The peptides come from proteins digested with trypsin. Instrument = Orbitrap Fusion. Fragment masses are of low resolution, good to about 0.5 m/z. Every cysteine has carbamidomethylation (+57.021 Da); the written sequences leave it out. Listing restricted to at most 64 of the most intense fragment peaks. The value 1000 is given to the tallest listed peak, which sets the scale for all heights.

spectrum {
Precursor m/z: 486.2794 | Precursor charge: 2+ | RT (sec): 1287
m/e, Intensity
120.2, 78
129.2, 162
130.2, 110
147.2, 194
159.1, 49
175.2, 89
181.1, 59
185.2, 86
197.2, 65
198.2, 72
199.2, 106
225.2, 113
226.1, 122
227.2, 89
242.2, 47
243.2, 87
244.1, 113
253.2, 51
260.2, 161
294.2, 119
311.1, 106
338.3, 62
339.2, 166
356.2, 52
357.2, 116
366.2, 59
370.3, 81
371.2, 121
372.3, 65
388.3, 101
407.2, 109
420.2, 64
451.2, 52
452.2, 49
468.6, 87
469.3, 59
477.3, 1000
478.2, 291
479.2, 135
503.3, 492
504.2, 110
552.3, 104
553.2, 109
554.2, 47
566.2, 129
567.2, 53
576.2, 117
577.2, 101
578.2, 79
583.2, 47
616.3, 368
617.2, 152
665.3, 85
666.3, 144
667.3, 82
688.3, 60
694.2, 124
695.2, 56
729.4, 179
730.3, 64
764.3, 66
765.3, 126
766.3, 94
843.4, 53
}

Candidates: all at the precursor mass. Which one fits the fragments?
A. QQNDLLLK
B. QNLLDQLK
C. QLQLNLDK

B, which is QNLLDQLK. The matched b and y ions number 5 for A, 10 for B and 6 for C.

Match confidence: high
Peaks accounted for: 147.2 -> y1, 260.2 -> y2, 388.3 -> y3, 503.3 -> y4, 616.3 -> y5, 729.4 -> y6, 843.4 -> y7, 356.2 -> b3, 129.2 -> y1-H2O, 242.2 -> y2-H2O, 370.3 -> y3-H2O, 371.2 -> y3-NH3, 225.2 -> b2-H2O, 226.1 -> b2-NH3, 338.3 -> b3-H2O, 339.2 -> b3-NH3, 451.2 -> b4-H2O, 566.2 -> b5-H2O, 694.2 -> b6-H2O, 243.2 -> b2 or y2-NH3, 477.3 -> prec-H2O++, 504.2 -> y4 13C, 617.2 -> y5 13C, 730.3 -> y6 13C